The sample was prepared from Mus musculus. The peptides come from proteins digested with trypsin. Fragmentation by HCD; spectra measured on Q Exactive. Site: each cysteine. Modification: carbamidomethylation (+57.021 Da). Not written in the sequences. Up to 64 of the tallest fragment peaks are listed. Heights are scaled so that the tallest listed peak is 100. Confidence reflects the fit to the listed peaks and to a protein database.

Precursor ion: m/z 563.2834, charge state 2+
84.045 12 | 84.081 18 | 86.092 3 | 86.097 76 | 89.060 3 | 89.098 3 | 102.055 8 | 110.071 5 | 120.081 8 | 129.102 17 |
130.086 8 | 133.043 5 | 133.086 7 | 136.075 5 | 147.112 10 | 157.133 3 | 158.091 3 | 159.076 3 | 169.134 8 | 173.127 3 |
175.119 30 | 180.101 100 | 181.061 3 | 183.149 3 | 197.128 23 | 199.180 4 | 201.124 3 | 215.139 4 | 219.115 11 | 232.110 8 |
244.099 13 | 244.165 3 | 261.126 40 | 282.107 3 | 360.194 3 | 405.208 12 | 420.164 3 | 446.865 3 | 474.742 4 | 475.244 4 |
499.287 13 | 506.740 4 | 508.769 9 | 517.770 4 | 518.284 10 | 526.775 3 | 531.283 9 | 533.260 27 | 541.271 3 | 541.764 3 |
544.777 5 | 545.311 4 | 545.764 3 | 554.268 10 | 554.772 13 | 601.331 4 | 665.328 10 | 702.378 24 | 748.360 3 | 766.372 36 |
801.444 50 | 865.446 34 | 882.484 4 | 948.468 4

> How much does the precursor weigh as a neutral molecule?
A neutral mass of 1124.552 Da follows from (m/z − 1.00728) × 2.

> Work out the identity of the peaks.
{"86.097": "Imm-L/I", "801.444": "y7-CH4SO", "261.126": "b2", "766.372": "y6", "865.446": "y7", "175.119": "y1", "702.378": "y6-CH4SO", "197.128": "b2-CH4SO", "554.772": "prec-NH3²⁺", "84.045": "Imm-E-H2O", "405.208": "y3", "518.284": "y4", "665.328": "y5", "531.283": "prec-CH4SO²⁺", "102.055": "Imm-E", "506.740": "y8²⁺", "601.331": "y5-CH4SO", "475.244": "y8-CH4SO²⁺ 13C", "474.742": "y8-CH4SO²⁺", "158.091": "y1-NH3", "748.360": "y6-H2O", "360.194": "b3"}

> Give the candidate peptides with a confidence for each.
LM[Oxidation]VTM[Oxidation]LTER
Reliability: 99%

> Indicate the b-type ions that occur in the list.
b2 and b3.

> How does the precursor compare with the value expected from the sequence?
m/z (calc) = 563.2858; error = -4.2 ppm.